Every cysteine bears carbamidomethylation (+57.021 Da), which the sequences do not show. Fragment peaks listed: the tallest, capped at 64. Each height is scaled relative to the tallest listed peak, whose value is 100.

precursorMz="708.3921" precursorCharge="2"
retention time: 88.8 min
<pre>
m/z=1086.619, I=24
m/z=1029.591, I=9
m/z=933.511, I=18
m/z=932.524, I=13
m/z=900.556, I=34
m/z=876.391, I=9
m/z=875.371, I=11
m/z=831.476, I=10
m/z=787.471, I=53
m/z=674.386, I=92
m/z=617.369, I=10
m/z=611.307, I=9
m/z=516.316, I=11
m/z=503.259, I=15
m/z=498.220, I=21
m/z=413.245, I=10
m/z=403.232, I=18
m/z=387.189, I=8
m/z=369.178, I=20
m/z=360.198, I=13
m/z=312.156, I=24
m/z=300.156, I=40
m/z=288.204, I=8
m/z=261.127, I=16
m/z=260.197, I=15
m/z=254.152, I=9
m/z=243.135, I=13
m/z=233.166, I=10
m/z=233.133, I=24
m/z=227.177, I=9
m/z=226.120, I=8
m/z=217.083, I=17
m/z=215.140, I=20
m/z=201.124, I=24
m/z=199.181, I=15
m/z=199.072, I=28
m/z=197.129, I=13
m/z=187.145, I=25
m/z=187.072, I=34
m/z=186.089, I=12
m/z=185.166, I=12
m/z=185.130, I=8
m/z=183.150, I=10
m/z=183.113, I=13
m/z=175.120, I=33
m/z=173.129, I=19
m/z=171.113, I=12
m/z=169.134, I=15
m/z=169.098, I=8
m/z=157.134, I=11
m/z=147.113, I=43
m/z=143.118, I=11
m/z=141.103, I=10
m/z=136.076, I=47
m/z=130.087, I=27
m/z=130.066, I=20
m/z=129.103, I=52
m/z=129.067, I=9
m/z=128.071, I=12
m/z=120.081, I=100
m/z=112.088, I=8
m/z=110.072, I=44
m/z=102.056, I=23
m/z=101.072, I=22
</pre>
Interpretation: Q(+0.98)SLGELIGTLNAAK
Probability correct: 0.99
Modifications: deamidation on Q1
Calculated mass: 1414.7668 Da
Precursor mass error: +2.0 ppm
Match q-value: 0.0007
Neutral mass: 1414.770 Da
Residues whose order the peaks leave open: Q1-S2, N11-A13
Assigned peaks: a1 at 102.056 | y1-H2O at 129.103 | y1-NH3 at 130.087 | y1 at 147.113 | b2-H2O at 199.072 | y2-NH3 at 201.124 | b2 at 217.083 | internal LGE at 300.156 | b3-H2O at 312.156 | b4-H2O at 369.178 | b4 at 387.189 | y4 at 403.232 | b5-H2O at 498.220 | y5 at 516.316 | b6-H2O at 611.307 | y6 at 617.369 | y7 at 674.386 | y8 at 787.471 | y9 at 900.556 | y10 at 1029.591 | y11 at 1086.619

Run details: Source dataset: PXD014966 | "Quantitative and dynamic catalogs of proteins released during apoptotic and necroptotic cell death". This one is from Homo sapiens. Conditions of this sample: time: 1 h; method: label-free. The digesting enzyme was trypsin. Frag. method: HCD.